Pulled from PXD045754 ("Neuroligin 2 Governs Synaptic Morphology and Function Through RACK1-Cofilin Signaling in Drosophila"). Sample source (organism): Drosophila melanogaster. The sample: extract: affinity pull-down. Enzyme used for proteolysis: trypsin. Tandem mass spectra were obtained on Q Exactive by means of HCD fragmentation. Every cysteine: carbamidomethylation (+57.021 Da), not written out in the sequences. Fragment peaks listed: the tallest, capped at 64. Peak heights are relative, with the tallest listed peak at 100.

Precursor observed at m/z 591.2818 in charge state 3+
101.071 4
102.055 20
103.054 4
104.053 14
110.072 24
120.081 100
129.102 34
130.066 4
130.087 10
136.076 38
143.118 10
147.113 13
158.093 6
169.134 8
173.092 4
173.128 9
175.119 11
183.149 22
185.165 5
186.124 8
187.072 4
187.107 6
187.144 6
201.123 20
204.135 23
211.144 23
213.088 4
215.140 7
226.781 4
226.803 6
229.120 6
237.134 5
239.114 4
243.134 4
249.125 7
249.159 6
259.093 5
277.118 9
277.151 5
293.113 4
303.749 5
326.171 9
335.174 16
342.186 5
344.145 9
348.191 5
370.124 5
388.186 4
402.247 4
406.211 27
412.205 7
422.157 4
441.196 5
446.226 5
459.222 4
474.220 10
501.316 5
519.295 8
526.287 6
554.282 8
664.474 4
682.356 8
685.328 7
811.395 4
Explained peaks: 120.081 = imm F | 136.076 = imm Y | 129.102 = y(1)-H2O | 406.211 = y(4) | 211.144 = int(PL) | 204.135 = y(2) | 183.149 = int(PL-CO) | 102.055 = imm E | 201.123 = a(2) | 335.174 = y(3) | 104.053 = imm M | 147.113 = y(1) | 130.087 = y(1)-NH3 | 277.118 = int(FE) | 326.171 = int(DPL) | 344.145 = b(3) | 682.356 = y(6) | 519.295 = y(5) | 186.124 = y(2)-H2O | 554.282 = b(5) | 249.125 = int(FE-CO) | 685.328 = b(6) | 526.287 = a(5) | 187.107 = y(2)-NH3 | 229.120 = b(2) | 348.191 = int(YIA) | 342.186 = int(PLM) | 441.196 = b(4) | 259.093 = int(EE) | 213.088 = int(DP) | 422.157 = int(EEY) | 293.113 = int(EY) | 811.395 = y(7)
Top candidate: VEDPLMFEEYIAMGK (0.99)
Modified residues: none
Molecular formula: C80H122N16O25S2
Calculated monoisotopic mass: 1770.8208 Da
From protein: Larval serum protein 1 alpha chain (Lsp1alpha, P11995)
Position in protein: 46-60
Protein's organism: Drosophila melanogaster